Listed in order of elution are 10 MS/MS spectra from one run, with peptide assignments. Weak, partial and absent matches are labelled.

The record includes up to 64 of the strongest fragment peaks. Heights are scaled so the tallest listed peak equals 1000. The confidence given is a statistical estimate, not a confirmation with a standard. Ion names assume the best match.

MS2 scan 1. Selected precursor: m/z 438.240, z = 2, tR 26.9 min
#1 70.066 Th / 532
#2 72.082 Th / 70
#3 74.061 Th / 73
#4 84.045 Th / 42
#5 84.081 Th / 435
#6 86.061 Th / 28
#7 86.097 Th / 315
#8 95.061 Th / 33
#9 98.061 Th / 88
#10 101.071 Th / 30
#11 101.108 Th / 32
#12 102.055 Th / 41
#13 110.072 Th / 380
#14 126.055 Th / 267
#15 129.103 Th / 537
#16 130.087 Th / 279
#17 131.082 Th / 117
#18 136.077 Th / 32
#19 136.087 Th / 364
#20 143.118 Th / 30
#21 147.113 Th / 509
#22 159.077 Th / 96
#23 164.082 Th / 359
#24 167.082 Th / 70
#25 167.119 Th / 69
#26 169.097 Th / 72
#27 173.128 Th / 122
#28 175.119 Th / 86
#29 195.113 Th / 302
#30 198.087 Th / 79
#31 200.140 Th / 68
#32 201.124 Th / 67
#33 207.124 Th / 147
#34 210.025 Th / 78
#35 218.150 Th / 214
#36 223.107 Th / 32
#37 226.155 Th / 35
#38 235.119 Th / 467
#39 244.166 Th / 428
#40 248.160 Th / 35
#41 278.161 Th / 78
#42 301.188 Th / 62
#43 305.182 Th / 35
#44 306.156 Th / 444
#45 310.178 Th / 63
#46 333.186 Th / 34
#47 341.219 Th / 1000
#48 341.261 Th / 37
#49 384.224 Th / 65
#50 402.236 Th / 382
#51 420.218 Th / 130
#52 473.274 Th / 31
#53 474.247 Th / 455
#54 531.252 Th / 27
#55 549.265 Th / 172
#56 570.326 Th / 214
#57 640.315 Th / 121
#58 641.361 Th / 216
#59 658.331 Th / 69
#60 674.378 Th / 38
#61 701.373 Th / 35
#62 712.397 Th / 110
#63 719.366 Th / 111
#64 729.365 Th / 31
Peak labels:
  147.113 y1
  218.150 y2
  305.182 y3
  402.236 y4
  473.274 y5
  570.326 y6
  641.361 y7
  712.397 y8
  164.082 b1
  235.119 b2
  306.156 b3
  474.247 b5
  658.331 b7
  729.365 b8
  129.103 y1-H2O
  130.087 y1-NH3
  200.140 y2-H2O
  201.124 y2-NH3
  384.224 y4-H2O
  640.315 b7-H2O
  136.087 a1
  207.124 a2
  278.161 a3
  701.373 a8
  131.082 internal SA-CO
  159.077 internal SA
  169.097 internal AP
  70.066 imm P
  84.081 imm K-NH3
  101.108 imm K
  110.072 imm H
Plausible peptides:
1) (+26)-HAAPAPSAK	90%

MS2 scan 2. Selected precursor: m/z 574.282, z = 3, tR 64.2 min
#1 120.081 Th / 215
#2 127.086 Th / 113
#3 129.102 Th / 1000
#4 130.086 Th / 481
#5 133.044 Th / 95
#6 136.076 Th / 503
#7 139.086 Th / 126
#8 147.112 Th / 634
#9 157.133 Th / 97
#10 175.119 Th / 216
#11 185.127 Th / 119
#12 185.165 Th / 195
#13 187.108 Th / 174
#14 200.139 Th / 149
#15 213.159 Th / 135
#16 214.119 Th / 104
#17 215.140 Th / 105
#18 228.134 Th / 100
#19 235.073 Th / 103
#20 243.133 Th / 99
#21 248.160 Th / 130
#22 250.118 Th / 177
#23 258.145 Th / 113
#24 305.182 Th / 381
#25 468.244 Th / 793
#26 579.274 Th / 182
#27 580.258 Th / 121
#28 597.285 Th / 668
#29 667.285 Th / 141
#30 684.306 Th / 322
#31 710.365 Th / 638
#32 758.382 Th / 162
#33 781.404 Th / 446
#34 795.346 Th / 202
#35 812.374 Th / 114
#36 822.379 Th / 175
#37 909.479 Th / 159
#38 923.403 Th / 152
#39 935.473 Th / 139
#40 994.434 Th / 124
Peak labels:
  147.112 y1
  248.160 y2
  305.182 y3
  468.244 y4
  710.365 y6
  781.404 y7
  909.479 y8
  597.285 b5
  684.306 b6
  812.374 b7
  129.102 y1-H2O
  130.086 y1-NH3
  579.274 b5-H2O
  580.258 b5-NH3
  667.285 b6-NH3
  795.346 b7-NH3
  923.403 b8-NH3
  994.434 b9-NH3
  127.086 a1
  157.133 internal AL-CO
  185.127 internal AL
  215.140 internal LE-CO
  243.133 internal LE
  120.081 imm F
  136.076 imm Y
Plausible peptides:
1) (+26)-QGTFHSQQALEYGTK	60%

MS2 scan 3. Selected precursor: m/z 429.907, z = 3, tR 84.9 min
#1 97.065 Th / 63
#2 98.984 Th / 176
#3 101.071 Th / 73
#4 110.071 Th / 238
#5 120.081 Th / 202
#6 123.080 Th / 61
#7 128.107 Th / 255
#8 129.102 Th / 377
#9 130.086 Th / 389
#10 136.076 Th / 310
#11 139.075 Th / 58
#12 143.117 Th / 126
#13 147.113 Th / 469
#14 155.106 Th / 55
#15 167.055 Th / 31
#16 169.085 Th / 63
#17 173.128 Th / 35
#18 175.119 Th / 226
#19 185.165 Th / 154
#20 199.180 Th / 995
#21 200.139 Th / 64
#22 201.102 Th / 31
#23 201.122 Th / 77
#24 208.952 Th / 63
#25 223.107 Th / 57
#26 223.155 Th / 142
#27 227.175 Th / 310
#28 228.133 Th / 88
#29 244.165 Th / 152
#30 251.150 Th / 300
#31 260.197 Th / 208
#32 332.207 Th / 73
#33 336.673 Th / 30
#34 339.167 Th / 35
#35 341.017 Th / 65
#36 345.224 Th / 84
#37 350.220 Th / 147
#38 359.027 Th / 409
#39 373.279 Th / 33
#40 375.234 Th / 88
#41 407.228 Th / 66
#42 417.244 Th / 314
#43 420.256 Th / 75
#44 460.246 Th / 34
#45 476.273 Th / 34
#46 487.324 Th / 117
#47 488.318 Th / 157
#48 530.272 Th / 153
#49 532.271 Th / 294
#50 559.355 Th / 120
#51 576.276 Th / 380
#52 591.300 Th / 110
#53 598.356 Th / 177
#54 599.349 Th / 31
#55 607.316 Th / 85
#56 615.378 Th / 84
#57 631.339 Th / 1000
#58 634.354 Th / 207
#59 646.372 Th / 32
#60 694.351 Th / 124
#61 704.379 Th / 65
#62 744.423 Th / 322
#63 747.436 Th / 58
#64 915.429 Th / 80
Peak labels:
  147.113 y1
  260.197 y2
  373.279 y3
  487.324 y4
  244.165 y4++
  615.378 y5
  251.150 b2
  350.220 b3
  576.276 b5
  915.429 b8
  129.102 y1-H2O
  130.086 y1-NH3
  598.356 y5-NH3
  332.207 b3-H2O
  223.155 a2
  101.071 imm Q
  110.071 imm H
Plausible peptides:
1) HLVD(-h2o)EPQNLIK	55%
2) HLVDE(-h2o)PQNLIK	35%
Too few site-determining ions to place the modification firmly.

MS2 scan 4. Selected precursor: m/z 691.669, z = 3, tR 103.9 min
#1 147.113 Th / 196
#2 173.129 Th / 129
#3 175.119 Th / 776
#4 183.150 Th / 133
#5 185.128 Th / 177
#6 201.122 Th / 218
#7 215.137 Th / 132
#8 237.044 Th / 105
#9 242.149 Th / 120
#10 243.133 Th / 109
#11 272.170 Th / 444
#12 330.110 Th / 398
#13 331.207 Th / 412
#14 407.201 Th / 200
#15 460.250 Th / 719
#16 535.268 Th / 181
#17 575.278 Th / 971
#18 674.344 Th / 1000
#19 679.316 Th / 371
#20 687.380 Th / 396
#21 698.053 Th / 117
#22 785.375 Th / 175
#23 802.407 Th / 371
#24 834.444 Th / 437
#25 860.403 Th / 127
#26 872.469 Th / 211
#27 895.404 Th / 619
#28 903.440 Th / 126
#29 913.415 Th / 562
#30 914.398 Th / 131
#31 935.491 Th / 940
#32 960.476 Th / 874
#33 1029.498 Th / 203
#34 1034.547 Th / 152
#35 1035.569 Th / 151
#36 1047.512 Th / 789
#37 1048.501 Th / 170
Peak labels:
  175.119 y1
  331.207 y3
  460.250 y4
  575.278 y5
  674.344 y6
  802.407 y7
  903.440 y8
  960.476 y9
  1047.512 y10
  407.201 b3
  535.268 b4
  679.316 b6
  913.415 b8
  785.375 y7-NH3
  1029.498 y10-H2O
  895.404 b8-H2O
  242.149 a2
  173.129 internal SL-CO
  201.122 internal SL
Plausible peptides:
1) (ac)-NLHQSGFSLSGTQVDEGVR	85%

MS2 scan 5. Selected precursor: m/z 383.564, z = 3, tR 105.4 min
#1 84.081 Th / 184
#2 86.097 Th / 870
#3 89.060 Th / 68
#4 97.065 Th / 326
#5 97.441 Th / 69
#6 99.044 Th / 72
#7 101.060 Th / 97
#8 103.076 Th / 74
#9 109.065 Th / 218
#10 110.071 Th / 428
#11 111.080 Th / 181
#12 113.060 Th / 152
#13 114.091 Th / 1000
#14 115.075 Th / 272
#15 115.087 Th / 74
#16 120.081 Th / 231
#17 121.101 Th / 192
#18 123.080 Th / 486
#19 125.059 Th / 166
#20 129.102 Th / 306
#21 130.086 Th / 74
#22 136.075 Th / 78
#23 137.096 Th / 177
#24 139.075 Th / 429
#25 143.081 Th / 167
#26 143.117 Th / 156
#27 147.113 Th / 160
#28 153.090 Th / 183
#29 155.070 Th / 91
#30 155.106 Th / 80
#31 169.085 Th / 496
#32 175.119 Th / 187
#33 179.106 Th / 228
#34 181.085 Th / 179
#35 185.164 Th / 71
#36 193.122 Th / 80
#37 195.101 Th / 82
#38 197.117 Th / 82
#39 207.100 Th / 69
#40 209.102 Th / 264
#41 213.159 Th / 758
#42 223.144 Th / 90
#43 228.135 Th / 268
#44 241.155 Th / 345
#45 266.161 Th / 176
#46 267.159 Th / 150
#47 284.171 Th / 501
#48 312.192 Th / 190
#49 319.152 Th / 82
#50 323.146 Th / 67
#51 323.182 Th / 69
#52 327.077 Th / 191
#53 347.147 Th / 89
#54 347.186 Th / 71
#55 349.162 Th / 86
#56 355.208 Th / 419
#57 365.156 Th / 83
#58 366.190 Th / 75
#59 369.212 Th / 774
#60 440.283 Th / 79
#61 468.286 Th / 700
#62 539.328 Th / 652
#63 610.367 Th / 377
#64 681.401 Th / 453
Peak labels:
  147.113 y1
  284.171 y2
  355.208 y3
  241.155 b2
  312.192 b3
  369.212 b4
  468.286 b5
  539.328 b6
  610.367 b7
  681.401 b8
  129.102 y1-H2O
  130.086 y1-NH3
  266.161 y2-H2O
  223.144 b2-H2O
  114.091 a1
  213.159 a2
  115.087 internal AA-CO
  143.081 internal AA
  209.102 internal AH
  228.135 internal VAG
  84.081 imm K-NH3
  86.097 imm L/I
  110.071 imm H
Plausible peptides:
1) (ac)-VVAGVAAALAHK	90%

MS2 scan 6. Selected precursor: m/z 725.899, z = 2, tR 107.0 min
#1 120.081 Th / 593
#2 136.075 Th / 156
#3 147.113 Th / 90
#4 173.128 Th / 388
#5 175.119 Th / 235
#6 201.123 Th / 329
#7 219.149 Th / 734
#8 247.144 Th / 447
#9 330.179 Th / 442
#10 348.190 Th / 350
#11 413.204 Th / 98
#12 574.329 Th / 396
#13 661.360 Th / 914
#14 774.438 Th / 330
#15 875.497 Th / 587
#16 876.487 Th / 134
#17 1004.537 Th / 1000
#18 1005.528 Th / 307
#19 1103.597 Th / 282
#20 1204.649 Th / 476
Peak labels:
  175.119 y1
  574.329 y6
  661.360 y7
  774.438 y8
  875.497 y9
  1004.537 y10
  1103.597 y11
  1204.649 y12
  247.144 b2
  348.190 b3
  330.179 b3-H2O
  219.149 a2
  173.128 internal VT-CO
  201.123 internal VT
  120.081 imm F
Plausible peptides:
1) FVTVQ(deam)TISGTGALR	99%

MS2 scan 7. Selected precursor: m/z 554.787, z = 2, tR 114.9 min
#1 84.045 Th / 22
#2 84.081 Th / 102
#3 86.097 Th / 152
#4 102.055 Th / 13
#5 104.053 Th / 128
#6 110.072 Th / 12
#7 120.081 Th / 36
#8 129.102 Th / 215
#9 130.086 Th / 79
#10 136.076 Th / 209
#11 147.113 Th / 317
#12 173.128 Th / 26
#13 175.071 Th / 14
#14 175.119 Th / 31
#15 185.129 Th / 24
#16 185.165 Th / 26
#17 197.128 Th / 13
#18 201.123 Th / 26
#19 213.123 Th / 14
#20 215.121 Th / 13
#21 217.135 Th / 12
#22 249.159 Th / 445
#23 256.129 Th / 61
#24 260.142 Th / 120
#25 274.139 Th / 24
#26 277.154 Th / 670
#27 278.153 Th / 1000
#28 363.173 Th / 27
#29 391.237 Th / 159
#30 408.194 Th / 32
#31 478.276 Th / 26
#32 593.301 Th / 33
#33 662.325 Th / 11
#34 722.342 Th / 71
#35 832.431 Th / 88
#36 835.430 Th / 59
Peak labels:
  175.119 y1
  478.276 y4
  593.301 y5
  722.342 y6
  835.430 y7
  175.071 b2
  274.139 b3
  256.129 b3-H2O
  84.045 imm E-H2O
  86.097 imm L/I
  102.055 imm E
  120.081 imm F
Plausible peptides:
1) SSVLEN(deam)FVGR	90%

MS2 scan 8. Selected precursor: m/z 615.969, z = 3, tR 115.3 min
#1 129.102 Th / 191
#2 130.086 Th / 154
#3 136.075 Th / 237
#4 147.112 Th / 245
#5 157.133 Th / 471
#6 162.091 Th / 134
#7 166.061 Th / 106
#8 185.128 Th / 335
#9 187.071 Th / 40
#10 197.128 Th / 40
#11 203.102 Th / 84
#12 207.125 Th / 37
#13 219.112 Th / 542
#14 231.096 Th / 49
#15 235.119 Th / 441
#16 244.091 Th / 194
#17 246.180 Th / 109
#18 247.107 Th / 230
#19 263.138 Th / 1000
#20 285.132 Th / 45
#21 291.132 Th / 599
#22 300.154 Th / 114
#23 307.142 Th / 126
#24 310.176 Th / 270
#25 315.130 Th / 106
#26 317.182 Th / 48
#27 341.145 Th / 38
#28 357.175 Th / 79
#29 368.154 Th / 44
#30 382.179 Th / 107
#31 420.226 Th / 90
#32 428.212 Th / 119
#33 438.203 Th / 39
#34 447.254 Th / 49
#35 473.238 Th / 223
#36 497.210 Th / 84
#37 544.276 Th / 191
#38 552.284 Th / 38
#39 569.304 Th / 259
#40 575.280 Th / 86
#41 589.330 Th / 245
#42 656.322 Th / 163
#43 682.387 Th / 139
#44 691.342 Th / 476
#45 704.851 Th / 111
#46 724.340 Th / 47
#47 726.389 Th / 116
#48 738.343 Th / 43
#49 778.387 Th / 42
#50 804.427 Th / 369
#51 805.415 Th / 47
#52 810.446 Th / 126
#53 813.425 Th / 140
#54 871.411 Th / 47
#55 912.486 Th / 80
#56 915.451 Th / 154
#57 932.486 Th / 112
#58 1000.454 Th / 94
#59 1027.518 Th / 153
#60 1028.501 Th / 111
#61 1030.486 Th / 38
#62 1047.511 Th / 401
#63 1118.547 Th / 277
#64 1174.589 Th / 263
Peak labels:
  147.112 y1
  246.180 y2
  589.330 y6
  726.389 y7
  813.425 y8
  912.486 y9
  1027.518 y10
  1174.589 y11
  656.322 y12++
  704.851 y13++
  778.387 y14++
  291.132 b2
  438.203 b3
  129.102 y1-H2O
  130.086 y1-NH3
  263.138 a2
  497.210 internal PHFD
  136.075 imm Y
Plausible peptides:
1) (+26)-TYFPHFDVSHGSAQVK	80%

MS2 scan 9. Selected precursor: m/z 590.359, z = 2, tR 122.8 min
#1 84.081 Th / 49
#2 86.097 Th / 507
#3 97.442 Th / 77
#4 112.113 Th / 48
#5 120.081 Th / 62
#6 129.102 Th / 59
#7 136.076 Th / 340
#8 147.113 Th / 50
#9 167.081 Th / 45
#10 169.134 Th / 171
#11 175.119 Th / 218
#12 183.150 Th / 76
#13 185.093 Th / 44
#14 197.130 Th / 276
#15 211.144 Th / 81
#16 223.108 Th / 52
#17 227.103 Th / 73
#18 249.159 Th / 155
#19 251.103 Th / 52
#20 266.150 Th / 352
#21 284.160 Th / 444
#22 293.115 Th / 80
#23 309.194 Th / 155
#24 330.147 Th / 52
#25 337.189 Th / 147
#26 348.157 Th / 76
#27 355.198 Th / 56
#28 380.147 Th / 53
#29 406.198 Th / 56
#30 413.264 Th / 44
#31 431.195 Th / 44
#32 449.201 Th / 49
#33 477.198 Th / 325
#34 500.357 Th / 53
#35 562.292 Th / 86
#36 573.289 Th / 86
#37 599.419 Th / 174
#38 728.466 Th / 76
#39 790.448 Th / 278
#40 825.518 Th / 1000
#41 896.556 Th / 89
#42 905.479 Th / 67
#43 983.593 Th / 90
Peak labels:
  175.119 y1
  500.357 y4
  599.419 y5
  728.466 y6
  825.518 y7
  413.264 y7++
  896.556 y8
  983.593 y9
  197.130 b2
  284.160 b3
  355.198 b4
  266.150 b3-H2O
  337.189 b4-H2O
  112.113 a1
  169.134 a2
  227.103 internal PE
  86.097 imm L/I
Plausible peptides:
1) (+26)-LGSAPEVLLVR	90%

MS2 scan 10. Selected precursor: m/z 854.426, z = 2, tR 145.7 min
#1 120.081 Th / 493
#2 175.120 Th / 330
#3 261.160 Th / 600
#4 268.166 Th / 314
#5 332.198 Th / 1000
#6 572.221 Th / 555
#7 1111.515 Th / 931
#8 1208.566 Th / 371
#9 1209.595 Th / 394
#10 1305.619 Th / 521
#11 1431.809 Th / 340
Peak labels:
  175.120 y1
  1111.515 y10
  1208.566 y11
  1305.619 y12
  261.160 b2
  332.198 b3
  120.081 imm F
Plausible peptides:
1) FLAAPPN(deam)GNFADAVFR	60%
2) FLAAPPNGN(deam)FADAVFR	15%
Too few site-determining ions to place the modification firmly.

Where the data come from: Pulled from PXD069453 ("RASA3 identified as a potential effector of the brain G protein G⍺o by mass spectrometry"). The analysed material came from Mus musculus. The study asks whether activated Gαo directly binds effector proteins in the brain. Gαo complexes were immunopurified from mouse brain lysates pretreated with GDP or GTPγS, with control IgG immunoprecipitations as negative controls, in triplicate, and analysed by LC-MS/MS to find proteins enriched with active Gαo. Recorded for this sample: material: whole brain lysate immunoprecipitate; treatment: control IgG IP; extract: gel plug in-gel tryptic digest. The protease here was trypsin. The instrument used was Q Exactive Plus.